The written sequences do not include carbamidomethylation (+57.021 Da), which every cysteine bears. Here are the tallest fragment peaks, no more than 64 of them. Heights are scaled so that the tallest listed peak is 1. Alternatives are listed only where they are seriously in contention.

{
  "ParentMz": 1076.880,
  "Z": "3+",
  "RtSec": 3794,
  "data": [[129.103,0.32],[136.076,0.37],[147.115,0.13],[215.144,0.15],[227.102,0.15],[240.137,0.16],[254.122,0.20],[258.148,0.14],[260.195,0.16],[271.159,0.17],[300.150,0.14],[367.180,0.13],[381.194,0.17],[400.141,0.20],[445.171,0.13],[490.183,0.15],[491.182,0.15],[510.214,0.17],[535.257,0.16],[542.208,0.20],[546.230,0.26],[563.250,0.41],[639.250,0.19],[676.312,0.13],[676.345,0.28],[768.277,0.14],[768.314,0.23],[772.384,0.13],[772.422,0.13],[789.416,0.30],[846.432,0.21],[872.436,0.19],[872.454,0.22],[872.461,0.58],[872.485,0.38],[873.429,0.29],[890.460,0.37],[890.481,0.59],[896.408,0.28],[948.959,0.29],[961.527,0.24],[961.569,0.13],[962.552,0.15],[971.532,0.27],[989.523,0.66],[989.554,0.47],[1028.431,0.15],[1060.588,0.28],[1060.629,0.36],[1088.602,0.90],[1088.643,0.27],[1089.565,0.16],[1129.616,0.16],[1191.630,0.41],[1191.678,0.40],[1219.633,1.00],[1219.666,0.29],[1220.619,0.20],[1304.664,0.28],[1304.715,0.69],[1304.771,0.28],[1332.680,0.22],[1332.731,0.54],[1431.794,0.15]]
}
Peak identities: y1-H2O 129.103, imm. Y 136.076, y1 147.115, b2-NH3 254.122, y2 260.195, a4 535.257, int(PEGEE) 542.208, b4-NH3 546.230, b4 563.250, b5 676.345, b6-NH3 772.384, y6 772.422, b6 789.416, b7-H2O 872.461, b7 890.481, y16^2+ 948.959, b8-H2O 971.532, b8 989.554, b9 1088.602, y9 1129.616, b10 1219.666, y21^2+ 1220.619, b11 1332.731
Shortlist:
  NRYEILTVVMLPPEGEEEKTQSYYVIK - probable
Modifications: none
Monoisotopic mass: 3227.6424 Da
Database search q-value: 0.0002
Protein's organism: Mus musculus
Neutral mass: 3227.618 Da
Order taken from the database: N1-E4, P12-E18, K19-Q21, S22-V25

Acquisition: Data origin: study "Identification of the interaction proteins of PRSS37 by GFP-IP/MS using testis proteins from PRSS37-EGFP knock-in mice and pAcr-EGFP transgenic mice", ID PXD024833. Organism(s): Mus musculus. Sample details: material: testis; genotype: pAcr-EGFP transgenic; extract: anti-GFP immunoprecipitation. The peptides result from digestion with trypsin. The instrument in this experiment was TripleTOF 5600.